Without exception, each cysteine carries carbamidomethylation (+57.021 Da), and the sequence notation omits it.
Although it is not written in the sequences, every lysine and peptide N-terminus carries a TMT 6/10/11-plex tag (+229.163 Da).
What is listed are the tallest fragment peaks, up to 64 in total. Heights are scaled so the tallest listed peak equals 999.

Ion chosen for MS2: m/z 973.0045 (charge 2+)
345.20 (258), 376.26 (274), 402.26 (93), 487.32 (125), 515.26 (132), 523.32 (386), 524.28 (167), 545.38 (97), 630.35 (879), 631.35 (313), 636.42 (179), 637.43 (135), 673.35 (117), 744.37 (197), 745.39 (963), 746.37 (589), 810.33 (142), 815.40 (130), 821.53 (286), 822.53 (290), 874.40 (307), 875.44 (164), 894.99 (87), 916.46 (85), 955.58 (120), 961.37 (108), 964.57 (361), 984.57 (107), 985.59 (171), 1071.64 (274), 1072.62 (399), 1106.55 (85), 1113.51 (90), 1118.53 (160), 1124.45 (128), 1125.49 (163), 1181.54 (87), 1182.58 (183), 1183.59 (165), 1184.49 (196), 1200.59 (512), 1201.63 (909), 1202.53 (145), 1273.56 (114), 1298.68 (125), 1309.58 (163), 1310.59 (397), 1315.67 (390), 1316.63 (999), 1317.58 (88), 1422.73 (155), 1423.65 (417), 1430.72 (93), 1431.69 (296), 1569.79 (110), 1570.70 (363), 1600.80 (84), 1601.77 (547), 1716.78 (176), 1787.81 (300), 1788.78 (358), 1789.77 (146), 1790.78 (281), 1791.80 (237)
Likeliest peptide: DGIDDESYGQIFK [99%]
Modified residues: only the fixed ones | Molecular formula: C81[13C]8H135N17[15N]2O29 | Monoisotopic mass: 1943.9882 Da | Precursor error: +3.2 ppm | Explained intensity: 47% | Bonds covered: 12 of 12 | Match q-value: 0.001 | Protein: Histone deacetylase 2 (HDAC2, Q92769) | Residues: 231-243 | Taxon: Homo sapiens | Neutral mass: 1943.994 Da
Fragment matches:
376.26: y1
523.32: y2
636.42: y3
821.53: y5
984.57: y6
1071.64: y7
1200.59: y8
1315.67: y9
1430.72: y10
1600.80: y12
345.20: b1
402.26: b2
515.26: b3
630.35: b4
745.39: b5
874.40: b6
961.37: b7
1124.45: b8
1181.54: b9
1309.58: b10
1422.73: b11
1569.79: b12
1182.58: y8-H2O
1298.68: y9-NH3
1106.55: b8-H2O
487.32: a3
524.28: y2 iso1
631.35: b4 iso1
746.37: b5 iso1
875.44: b6 iso1

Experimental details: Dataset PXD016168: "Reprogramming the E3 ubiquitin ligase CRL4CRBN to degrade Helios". Sample: Homo sapiens. Recorded for this sample: run type: fraction series; strain: Jurkat; material: cells; health: T-cell acute lymphoblastic leukemia cell line; time: 4 hours; tmt channels: vehicle (DMSO) x3, ALV1 1 µM, ALV2 1 µM; fraction: 1. Proteolysis was carried out with trypsin. For these measurements the instrument was Orbitrap Fusion Lumos and fragmentation was done by CID. Fragments were measured at unit resolution, so match them within 0.5 m/z.